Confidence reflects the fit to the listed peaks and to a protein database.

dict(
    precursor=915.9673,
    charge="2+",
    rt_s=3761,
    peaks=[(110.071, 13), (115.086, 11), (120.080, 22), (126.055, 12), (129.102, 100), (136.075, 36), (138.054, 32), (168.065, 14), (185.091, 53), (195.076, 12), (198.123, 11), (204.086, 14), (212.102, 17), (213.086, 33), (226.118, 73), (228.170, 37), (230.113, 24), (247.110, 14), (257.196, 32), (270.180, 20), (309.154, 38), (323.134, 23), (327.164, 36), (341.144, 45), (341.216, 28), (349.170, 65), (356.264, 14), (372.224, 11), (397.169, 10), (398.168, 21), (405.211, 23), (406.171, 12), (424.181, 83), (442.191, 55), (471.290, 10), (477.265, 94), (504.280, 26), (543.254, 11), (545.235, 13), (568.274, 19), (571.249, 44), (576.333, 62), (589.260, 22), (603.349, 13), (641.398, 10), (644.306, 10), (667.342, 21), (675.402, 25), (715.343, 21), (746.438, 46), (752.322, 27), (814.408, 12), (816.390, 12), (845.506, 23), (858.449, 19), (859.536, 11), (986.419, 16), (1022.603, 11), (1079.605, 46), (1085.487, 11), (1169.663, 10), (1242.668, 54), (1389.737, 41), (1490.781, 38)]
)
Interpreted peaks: F immonium at 120.080, Y immonium at 136.075, a2 at 185.091, b2-H2O at 195.076, int(PQ-CO) at 198.123, int(QT-H2O) at 212.102, b2 at 213.086, int(PQ) at 226.118, int(VK) at 228.170, int(QT) at 230.113, int(KK) at 257.196, int(VAV) at 270.180, int(PQT-H2O) at 309.154, b3-H2O at 323.134, int(PQT) at 327.164, b3 at 341.144, int(AVAV) at 341.216, y3 at 349.170, int(VKK) at 356.264, int(KKD) at 372.224, int(YYA) at 398.168, int(YAVA) at 405.211, b4-H2O at 424.181, b4 at 442.191, int(VKKD) at 471.290, y4 at 477.265, int(FYYA) at 545.235, b5-H2O at 571.249, y5 at 576.333, b5 at 589.260, y6 at 675.402, y7 at 746.438, b6 at 752.322, y8 at 845.506, y15²⁺ at 858.449, b8 at 986.419, y10 at 1079.605, b9 at 1085.487, y11 at 1242.668, y12 at 1389.737, y13 at 1490.781
Proposed sequence: DPQTFYYAVAVVKKDS
Match probability: 0.99
Elemental formula: C85H127N19O26 | Mass error: +0.0 ppm | Cleavages seen: 12 of 15 | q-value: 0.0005 | Neutral mass: 1829.920 Da

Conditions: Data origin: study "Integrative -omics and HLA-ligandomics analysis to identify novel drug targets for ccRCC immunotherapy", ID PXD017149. The sample comes from Homo sapiens. Take into account that no protease digestion was applied to these peptides. Fragmentation by HCD; spectra measured on LTQ Orbitrap.